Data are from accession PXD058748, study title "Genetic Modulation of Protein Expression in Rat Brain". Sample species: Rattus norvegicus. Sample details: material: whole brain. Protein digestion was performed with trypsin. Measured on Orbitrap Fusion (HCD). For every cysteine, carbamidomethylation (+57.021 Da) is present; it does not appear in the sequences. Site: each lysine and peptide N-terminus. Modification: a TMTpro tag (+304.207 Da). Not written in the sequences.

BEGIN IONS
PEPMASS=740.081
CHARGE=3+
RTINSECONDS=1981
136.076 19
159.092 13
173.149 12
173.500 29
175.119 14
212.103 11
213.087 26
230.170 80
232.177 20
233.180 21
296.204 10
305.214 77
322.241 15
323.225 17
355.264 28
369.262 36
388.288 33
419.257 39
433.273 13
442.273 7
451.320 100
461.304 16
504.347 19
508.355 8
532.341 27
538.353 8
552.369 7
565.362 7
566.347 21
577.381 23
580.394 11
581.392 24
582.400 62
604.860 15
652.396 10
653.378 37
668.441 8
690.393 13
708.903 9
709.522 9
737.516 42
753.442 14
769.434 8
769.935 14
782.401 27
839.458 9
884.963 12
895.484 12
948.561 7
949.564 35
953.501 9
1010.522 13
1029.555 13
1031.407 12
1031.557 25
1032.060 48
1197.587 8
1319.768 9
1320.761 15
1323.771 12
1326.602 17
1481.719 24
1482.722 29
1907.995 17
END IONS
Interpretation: KPSTGEGGGWSDK
Confidence: firm
Other possibilities: nothing close
Chemical formula: C79[13C]21H159N19[15N]6O30
Theoretical neutral mass: 2217.2211 Da
Backbone bonds with an ion: 8 of 12
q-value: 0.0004
Neutral mass: 2217.221 Da
Interpreted peaks: 451.320 -> y1 | 305.214 -> tag ion | 737.516 -> b1 | 653.378 -> y3 | 369.262 -> b1^2 | 1482.722 -> y12+i | 1481.719 -> y12 | 566.347 -> y2 | 461.304 -> b3^2 | 604.860 -> b6^2 | 690.393 -> b9^2 | 1010.522 -> y7 | 159.092 -> W immonium | 839.458 -> y4 | 953.501 -> y6 | 709.522 -> a1